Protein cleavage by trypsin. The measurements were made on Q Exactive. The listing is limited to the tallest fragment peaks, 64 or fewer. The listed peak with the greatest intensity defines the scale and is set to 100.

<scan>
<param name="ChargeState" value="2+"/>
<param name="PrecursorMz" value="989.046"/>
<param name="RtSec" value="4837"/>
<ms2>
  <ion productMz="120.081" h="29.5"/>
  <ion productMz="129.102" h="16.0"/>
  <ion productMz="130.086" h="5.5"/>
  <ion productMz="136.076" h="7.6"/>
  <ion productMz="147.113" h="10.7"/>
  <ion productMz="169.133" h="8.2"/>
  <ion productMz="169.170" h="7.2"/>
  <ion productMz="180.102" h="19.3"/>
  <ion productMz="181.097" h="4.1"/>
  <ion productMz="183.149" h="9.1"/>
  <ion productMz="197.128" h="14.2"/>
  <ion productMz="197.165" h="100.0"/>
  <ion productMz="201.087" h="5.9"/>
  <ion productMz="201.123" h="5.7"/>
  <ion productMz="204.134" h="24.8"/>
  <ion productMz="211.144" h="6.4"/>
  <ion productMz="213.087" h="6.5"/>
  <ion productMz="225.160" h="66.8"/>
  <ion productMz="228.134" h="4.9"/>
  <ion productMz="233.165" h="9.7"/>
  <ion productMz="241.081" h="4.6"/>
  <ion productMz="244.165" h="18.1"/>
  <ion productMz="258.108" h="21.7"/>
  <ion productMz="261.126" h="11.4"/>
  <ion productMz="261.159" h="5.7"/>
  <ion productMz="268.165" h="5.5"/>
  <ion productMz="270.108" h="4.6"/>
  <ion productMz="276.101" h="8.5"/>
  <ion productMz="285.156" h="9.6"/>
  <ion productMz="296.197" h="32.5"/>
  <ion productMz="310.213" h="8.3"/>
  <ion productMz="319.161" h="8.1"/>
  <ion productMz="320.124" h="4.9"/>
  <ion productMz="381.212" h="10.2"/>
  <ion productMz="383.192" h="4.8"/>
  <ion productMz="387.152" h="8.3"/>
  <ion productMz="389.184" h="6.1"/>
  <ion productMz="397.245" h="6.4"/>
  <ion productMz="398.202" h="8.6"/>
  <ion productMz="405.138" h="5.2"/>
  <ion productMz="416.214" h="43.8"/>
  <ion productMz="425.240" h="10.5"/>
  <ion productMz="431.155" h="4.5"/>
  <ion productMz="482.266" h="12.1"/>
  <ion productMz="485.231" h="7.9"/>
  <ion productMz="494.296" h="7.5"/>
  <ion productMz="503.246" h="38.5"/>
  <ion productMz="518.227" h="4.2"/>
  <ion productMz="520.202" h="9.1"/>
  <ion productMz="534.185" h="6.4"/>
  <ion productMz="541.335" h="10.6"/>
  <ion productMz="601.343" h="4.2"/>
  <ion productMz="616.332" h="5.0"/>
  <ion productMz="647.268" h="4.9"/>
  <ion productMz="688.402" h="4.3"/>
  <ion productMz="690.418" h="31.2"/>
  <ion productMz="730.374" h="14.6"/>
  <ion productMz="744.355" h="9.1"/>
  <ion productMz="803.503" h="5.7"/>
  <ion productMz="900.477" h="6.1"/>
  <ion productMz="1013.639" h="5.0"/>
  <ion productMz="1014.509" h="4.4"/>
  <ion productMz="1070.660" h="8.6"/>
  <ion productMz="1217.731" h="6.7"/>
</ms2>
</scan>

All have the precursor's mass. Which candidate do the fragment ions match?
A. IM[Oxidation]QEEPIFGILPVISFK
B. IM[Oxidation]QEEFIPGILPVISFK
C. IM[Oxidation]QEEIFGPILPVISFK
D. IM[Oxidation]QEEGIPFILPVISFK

C. Matched b and y ions: 9 for A, 10 for B, 12 for C and 9 for D.

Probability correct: 99%
Matched peaks: 120.081 = imm. F, 129.102 = y1-H2O, 130.086 = y1-NH3, 147.113 = y1, 197.128 = b2-CH4SO, 261.126 = b2, 381.212 = y3, 389.184 = b3, 494.296 = y4, 518.227 = b4, 647.268 = b5, 690.418 = y6, 803.503 = y7, 1013.639 = y9, 1070.660 = y10, 1217.731 = y11